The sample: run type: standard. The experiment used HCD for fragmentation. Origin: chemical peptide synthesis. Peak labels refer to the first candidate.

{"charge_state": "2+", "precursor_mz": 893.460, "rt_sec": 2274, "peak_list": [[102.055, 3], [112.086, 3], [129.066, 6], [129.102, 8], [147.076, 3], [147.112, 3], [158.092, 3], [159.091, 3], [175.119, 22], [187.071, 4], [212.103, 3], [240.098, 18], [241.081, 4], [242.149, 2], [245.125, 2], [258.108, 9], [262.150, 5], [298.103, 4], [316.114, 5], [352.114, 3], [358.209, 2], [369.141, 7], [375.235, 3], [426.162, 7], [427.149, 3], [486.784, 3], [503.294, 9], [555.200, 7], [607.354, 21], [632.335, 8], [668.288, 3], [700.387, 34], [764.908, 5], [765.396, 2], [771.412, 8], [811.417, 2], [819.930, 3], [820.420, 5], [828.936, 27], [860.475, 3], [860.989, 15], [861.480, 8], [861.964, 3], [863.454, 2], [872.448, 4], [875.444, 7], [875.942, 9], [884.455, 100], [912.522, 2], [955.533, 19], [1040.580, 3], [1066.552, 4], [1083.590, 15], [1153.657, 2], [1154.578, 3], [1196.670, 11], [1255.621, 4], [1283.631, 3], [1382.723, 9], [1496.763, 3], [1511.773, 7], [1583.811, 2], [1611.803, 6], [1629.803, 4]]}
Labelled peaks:
p-H2O++: 884.455
y12++: 700.387
y14++: 828.936
y1: 175.119
y10++: 607.354
y8-NH3: 955.533
b2-H2O: 240.098
y9-NH3: 1083.590
y10-NH3: 1196.670
b2: 258.108
y4: 503.294
y6-NH3: 771.412
y5: 632.335
b3-H2O: 369.141
b4-H2O: 426.162
y13-NH3: 1511.773
b5-H2O: 555.200
b14: 1611.803
int EGE: 316.114
y14-NH3++: 820.420
y2: 262.150
y13++: 764.908
a11: 1255.621
b2-NH3: 241.081
int EG: 187.071
int EGE-H2O: 298.103
y14-H2O++: 819.930
b4-NH3: 427.149
b11: 1283.631
a1: 102.055
b10: 1154.578
y8++: 486.784
imm(R-NH3): 112.086
y1-NH3: 158.092
b6-H2O: 668.288
y3: 375.235
y2-NH3: 245.125
int LQ: 242.149
a14: 1583.811
y3-NH3: 358.209
Top candidate: EQEGELQALREQLSR
Probability: 99%
Modifications: none | Intensity explained: 78% | Order taken from the database: G4-E5, L6-Q7, A8-R10